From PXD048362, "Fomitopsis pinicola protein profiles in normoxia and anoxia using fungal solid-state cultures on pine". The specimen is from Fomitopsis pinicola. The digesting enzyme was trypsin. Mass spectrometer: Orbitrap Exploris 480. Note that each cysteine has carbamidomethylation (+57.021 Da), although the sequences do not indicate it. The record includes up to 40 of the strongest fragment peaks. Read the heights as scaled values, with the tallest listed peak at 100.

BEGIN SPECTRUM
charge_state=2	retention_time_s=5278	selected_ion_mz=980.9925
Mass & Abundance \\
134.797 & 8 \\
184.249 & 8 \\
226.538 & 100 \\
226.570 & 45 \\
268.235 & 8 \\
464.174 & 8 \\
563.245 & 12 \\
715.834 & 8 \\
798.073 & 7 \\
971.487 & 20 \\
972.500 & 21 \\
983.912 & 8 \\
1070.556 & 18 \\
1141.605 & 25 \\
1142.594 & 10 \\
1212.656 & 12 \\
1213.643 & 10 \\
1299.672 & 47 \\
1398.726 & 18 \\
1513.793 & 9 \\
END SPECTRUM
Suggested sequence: VGSGFDVSAAVFGSQLYTR [strong, 90%]
Explained intensity: 40%
Annotation: 563.245 b_6 | 971.487 y_8 | 1070.556 y_9 | 1141.605 y_10 | 1212.656 y_11 | 1299.672 y_12 | 1398.726 y_13 | 1513.793 y_14